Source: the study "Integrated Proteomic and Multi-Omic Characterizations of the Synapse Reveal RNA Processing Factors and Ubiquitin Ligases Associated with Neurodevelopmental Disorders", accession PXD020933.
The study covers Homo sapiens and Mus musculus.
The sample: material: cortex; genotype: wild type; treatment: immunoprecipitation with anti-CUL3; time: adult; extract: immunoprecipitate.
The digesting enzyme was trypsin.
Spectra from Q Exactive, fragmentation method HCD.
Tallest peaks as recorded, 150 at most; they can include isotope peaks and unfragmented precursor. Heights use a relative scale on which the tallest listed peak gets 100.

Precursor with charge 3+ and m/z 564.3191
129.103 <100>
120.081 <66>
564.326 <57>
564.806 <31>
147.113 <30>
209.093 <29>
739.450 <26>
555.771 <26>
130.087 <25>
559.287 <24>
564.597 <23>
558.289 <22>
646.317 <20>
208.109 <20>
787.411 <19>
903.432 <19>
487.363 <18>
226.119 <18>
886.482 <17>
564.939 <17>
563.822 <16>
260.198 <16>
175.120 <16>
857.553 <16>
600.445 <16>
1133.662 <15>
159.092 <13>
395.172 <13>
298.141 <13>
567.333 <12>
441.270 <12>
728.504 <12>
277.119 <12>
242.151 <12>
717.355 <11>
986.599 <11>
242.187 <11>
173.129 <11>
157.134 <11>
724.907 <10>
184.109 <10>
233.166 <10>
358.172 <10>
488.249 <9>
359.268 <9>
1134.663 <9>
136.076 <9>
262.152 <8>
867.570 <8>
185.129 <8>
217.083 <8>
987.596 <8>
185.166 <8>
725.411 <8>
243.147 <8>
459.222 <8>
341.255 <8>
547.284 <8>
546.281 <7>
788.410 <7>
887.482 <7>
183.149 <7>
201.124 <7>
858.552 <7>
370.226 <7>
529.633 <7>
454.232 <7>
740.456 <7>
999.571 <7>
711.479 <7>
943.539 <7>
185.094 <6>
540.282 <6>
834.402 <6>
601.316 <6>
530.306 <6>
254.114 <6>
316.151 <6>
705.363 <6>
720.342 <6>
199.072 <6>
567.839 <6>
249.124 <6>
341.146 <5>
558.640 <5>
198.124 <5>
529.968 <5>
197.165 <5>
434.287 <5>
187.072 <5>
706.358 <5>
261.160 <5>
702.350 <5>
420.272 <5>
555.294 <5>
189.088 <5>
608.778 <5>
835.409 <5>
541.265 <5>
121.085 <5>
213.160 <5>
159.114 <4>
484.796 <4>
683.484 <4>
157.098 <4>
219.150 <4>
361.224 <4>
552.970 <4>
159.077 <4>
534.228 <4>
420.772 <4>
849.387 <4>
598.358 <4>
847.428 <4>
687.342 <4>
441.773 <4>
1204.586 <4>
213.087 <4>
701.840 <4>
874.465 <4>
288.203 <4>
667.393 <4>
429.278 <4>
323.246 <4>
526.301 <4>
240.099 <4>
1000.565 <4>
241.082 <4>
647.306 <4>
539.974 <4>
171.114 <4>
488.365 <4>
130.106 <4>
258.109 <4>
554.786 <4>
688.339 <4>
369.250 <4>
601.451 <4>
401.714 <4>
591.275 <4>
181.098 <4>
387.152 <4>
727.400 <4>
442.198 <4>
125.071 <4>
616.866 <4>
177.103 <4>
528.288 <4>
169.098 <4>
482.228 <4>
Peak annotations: 147.113 y1 +K; 260.198 y2 +L; 359.268 y3 +V; 487.363 y4 +K; 600.445 y5 +I; 728.504 y6 +Q; 857.553 y7 +E; 429.278 y7^2+; 986.599 y8 +E; 1133.662 y9 +F; 567.333 y9^2+; 616.866 y10^2+ +V; 667.393 y11^2+ +T; 724.907 y12^2+ +D; 243.147 b2 +NK; 358.172 b3 +D; 459.222 b4 +T; 558.289 b5 +V; 705.363 b6 +F; 834.402 b7 +E; 482.228 b8^2+ +E; 1204.586 b10 +QI; 129.103 y1-18; 130.087 y1-17; 242.187 y2-18; 341.255 y3-18; 711.479 y6-17; 420.272 y7-18^2+; 484.796 y8-18^2+; 226.119 b2-17; 341.146 b3-17; 442.198 b4-17; 540.282 b5-18; 541.265 b5-17; 687.342 b6-18; 558.640 precursor-17^3+; 298.141 int(DTV-18); 316.151 int(DTV); 387.152 int(EEQ); 120.081 F immonium; 121.085 F immonium M+1; 130.106 y1-18 M+1; 420.772 y7-18^2+ M+1; 488.365 y4 M+1; 567.839 y9^2+ M+1; 601.451 y5 M+1; 725.411 y12^2+ M+1; 835.409 b7 M+1; 858.552 y7 M+1; 987.596 y8 M+1; 1134.663 y9 M+1
Best hit: NKDTVFEEQIKVLK (0.99)
PTMs: none | Precursor mass error: +3.2 ppm | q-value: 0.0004 | Measured neutral mass: 1689.935 Da